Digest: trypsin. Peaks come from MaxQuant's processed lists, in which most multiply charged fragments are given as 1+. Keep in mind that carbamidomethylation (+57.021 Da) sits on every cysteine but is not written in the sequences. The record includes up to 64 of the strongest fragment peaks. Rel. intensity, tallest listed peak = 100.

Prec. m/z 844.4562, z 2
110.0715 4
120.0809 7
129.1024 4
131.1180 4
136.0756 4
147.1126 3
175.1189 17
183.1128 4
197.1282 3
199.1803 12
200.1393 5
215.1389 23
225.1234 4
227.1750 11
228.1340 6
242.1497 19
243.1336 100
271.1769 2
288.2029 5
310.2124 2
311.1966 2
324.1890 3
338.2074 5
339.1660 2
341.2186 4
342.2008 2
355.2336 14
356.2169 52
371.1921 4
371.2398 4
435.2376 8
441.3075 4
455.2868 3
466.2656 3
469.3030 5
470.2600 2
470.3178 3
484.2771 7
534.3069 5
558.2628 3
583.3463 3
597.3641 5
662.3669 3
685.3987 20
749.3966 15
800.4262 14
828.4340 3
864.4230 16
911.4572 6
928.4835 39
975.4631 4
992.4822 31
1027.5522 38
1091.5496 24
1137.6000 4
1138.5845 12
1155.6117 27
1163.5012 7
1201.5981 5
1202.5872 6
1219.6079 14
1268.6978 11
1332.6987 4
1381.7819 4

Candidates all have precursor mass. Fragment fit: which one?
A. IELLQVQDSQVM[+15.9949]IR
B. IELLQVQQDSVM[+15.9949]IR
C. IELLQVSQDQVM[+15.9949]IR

A, that is, IELLQVQDSQVM[+15.9949]IR.

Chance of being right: 0.99
Ion assignments: 243.1336 b2; 356.2169 b3; 928.4835 y8-64; 1027.5522 y9-64; 992.4822 y8; 1155.6117 y10-64; 1091.5496 y9; 215.1389 a2; 685.3987 y6-64; 242.1497 int. LQ; 175.1189 y1; 864.4230 y7; 749.3966 y6; 355.2336 int. LLQ; 800.4262 y7-64; 1219.6079 y10; 199.1803 int. LL-28; 1268.6978 y11-64; 227.1750 int. LL; 435.2376 y3; 484.2771 int. ELLQ; 228.1340 int. QV; 1202.5872 y10-17; 288.2029 y2; 534.3069 y4; 597.3641 b5; 338.2074 b3-18; 1201.5981 y10-18; 469.3030 b4; 200.1393 int. QV-28; 1332.6987 y11; 441.3075 a4; 341.2186 int. LQV; 1381.7819 y12-64; 225.1234 b2-18; 975.4631 y8-17; 371.2398 y3-64; 662.3669 y5; 271.1769 y2-17